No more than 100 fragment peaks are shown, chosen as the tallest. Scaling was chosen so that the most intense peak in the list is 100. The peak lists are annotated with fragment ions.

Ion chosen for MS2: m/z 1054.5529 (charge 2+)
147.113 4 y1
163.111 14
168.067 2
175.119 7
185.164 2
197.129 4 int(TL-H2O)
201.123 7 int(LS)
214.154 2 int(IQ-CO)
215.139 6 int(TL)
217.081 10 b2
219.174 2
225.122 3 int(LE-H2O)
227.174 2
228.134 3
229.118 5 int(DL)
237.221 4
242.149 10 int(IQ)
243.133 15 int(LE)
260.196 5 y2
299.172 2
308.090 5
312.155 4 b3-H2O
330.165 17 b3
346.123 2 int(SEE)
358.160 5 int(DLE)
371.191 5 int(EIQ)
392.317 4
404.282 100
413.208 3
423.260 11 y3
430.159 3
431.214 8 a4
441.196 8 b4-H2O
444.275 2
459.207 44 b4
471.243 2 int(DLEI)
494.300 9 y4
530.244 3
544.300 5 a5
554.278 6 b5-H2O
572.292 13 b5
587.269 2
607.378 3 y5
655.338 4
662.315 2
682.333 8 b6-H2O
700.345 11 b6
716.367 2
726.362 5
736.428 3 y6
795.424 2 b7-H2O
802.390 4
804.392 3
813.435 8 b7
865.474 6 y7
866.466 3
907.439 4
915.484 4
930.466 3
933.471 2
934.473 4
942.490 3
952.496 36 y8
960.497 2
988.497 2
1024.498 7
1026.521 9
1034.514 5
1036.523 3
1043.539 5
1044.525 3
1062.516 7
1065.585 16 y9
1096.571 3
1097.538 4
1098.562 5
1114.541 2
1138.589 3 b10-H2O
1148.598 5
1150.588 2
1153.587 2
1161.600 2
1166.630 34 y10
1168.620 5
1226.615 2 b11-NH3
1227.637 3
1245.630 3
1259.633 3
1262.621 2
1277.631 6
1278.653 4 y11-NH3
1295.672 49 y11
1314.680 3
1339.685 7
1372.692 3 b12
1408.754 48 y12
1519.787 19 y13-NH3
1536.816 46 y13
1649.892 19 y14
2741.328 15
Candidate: TDLEIQLETLSEELAYLK
Probability correct: 99%
Modifications: none
Elemental formula: C94H154N20O34
Cleavages seen: 16 of 17
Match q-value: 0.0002

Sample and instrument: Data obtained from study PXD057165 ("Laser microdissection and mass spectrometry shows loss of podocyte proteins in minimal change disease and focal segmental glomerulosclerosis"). Biological source: Homo sapiens. Sample details: material: kidney glomeruli (laser-microdissected, FFPE biopsy); clinical group: minimal change disease. The protein sample was treated with trypsin for digestion. Instrument for these spectra: Q Exactive.